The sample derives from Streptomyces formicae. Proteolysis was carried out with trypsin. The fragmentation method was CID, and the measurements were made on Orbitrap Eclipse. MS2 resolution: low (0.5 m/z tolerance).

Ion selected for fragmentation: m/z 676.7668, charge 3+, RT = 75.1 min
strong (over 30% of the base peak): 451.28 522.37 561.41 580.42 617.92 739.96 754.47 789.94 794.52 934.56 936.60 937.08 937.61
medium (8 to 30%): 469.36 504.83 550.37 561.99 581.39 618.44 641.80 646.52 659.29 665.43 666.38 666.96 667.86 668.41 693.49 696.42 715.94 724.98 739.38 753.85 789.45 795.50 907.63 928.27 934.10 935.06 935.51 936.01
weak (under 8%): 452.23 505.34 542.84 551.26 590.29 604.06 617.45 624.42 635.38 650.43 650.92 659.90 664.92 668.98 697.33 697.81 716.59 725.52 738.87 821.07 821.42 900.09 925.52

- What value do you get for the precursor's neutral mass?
  2027.279 Da; that is (m/z − 1.00728) times 3.

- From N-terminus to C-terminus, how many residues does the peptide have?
  A total of 10 residues.

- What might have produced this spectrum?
  [TMTpro]-K[TMTpro]AEALITLEK[TMTpro]
Posterior probability: 0.99
Could also be: -

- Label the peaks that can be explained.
  451.28 -> y1, 452.23 -> y1 iso1, 469.36 -> b3^2, 504.83 -> b4^2, 561.41 -> b5^2, 580.42 -> y2, 581.39 -> y2 iso1, 617.92 -> b6^2, 646.52 -> y9^2, 668.41 -> b7^2, 693.49 -> y3, 724.98 -> b8^2, 789.94 -> b9^2, 794.52 -> y4, 795.50 -> y4 iso1, 907.63 -> y5, 937.61 -> b3

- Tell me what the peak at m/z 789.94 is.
  The ion at m/z 789.94 is b9^2, corresponding to the first 9 residues (KAEALITLE), charge 2+.

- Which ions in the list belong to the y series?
  y1, y2, y3, y4, y5 and y9.

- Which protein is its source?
  Oligopeptide ABC transporter, periplasmic oligopeptide-binding protein OppA (KY5_0762c, A0A291Q207), residues 536 to 545.